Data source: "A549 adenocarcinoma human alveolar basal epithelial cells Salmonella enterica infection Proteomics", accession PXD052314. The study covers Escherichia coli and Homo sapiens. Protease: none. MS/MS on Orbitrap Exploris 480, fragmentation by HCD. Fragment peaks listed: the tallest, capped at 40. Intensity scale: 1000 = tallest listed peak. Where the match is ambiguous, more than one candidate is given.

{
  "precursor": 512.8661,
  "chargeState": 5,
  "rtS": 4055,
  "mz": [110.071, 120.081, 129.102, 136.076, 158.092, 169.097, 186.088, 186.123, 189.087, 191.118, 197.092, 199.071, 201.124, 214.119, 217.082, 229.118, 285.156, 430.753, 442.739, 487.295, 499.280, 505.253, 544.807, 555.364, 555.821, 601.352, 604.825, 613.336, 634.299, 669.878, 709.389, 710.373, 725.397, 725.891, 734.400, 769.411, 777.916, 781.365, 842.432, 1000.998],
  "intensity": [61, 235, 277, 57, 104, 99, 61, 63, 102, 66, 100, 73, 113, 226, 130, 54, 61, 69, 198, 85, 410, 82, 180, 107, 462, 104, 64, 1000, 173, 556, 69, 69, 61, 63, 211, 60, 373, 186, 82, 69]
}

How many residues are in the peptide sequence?
A total of 22 residues.

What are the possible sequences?
1. VNAFKTDTESELDLISRLSREH (confidence 0.99)

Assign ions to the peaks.
442.739: y7++
499.280: y8++
555.821: y9++
613.336: y10++
669.878: y11++
734.400: y12++
777.916: y13++
842.432: y14++
1000.998: y17++
710.373: y18+++
214.119: b2
285.156: b3
604.825: y10-NH3++
725.397: y12-H2O++
725.891: y12-NH3++
197.092: b2-NH3
186.123: a2
158.092: internal NA-CO
186.088: internal NA
189.087: internal TD-CO
199.071: internal TD-H2O
201.124: internal IS
217.082: internal TD
229.118: internal LD
110.071: imm. H
120.081: imm. F

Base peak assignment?
The ion observed at m/z 613.336 is y10++. It represents the last 10 residues (DLISRLSREH), charge 2+.

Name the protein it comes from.
C-1-tetrahydrofolate synthase, cytoplasmic (MTHFD1, P11586, Homo sapiens), residues 756 to 777.

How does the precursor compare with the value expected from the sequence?
Theoretical m/z = 512.8659, thus error = +0.5 ppm.